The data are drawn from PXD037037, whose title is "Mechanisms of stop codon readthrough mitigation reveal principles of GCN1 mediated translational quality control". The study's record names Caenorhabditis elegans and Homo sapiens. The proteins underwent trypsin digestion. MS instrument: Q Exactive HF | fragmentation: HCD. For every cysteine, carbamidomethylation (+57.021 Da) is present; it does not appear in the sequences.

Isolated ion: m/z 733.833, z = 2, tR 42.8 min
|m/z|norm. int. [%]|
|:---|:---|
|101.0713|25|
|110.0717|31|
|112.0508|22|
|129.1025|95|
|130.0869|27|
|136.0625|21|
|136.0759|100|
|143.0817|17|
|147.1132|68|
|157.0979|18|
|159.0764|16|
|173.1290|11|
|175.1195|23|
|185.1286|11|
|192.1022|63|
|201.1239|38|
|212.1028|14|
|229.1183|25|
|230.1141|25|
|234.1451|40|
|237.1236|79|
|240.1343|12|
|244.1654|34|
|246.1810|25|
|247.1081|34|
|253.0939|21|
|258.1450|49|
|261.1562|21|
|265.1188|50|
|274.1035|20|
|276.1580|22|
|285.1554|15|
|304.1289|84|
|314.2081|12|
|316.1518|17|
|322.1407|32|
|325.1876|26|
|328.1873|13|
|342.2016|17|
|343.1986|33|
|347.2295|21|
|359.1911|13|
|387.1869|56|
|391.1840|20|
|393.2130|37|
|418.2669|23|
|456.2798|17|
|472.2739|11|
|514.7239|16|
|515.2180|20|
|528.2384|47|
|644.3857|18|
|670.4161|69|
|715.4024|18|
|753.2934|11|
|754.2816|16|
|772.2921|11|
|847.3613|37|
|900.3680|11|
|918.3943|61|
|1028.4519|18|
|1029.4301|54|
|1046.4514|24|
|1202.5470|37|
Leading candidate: YTGVQADGFHDEK (near certain, 99%)
PTMs: none; Chemical formula: C64H91N17O23; Cleavages seen: 9 of 12; Source protein: Large ribosomal subunit protein mL41 (mrpl-41, P90993); Protein's organism: Caenorhabditis elegans; Order not shown by the fragments: Y1-T2, D7-F9
Assignments:
imm(Y) 136.08
y1-18 129.10
b3-18 304.13
a2 237.12
y1 147.11
y8 918.39
y9-17 1029.43
b2 265.12
y2-18 258.15
y4 528.24
y7 847.36
y11 1202.55
b2-18 247.11
b3 322.14
imm(H) 110.07
y1-17 130.09
imm(Q) 101.07
y9 1046.45
y2 276.16
HD internal 253.09
y3 391.18
y9-17(2+) 515.22
GV internal 157.10
y9-18 1028.45
y9-18(2+) 514.72
TG internal 159.08
GVQ internal 285.16